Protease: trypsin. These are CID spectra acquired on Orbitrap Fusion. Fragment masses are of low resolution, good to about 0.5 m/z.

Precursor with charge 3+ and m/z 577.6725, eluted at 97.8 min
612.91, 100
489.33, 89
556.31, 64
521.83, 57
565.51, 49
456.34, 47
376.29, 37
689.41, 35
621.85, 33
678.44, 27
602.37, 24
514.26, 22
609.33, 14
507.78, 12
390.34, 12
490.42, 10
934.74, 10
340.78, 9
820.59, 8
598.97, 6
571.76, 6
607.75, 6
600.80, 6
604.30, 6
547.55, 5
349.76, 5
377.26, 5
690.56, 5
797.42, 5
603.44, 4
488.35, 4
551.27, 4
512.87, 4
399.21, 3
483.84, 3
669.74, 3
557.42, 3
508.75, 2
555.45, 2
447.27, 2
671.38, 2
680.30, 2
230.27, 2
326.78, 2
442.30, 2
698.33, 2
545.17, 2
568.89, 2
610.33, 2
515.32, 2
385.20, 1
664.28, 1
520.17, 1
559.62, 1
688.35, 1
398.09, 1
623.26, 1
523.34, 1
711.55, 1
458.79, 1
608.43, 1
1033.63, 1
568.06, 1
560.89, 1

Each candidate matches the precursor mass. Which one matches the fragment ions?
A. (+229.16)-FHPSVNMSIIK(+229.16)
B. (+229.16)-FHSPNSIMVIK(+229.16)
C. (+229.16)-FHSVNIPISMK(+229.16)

(+229.16)-FHPSVNMSIIK(+229.16), labeled A. Tally of matched b and y ions: 19 for A, 11 for B and 11 for C.

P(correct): 99%
Matched peaks:
612.91	b9-H2O^2
489.33	y2
556.31	b8-H2O^2
521.83	b7^2
565.51	b8^2
456.34	b6^2
376.29	y1
689.41	y4
621.85	b9^2
602.37	y3
514.26	b2
609.33	y9^2
390.34	b5-H2O^2
490.42	y2 13C
340.78	b4-H2O^2
820.59	y5
571.76	p-H2O^3
349.76	b4^2
377.26	b1
690.56	y4 13C
797.42	b5
603.44	y3 13C
512.87	b7-H2O^2
399.21	b5^2
447.27	b6-H2O^2
515.32	b2 13C
1033.63	y7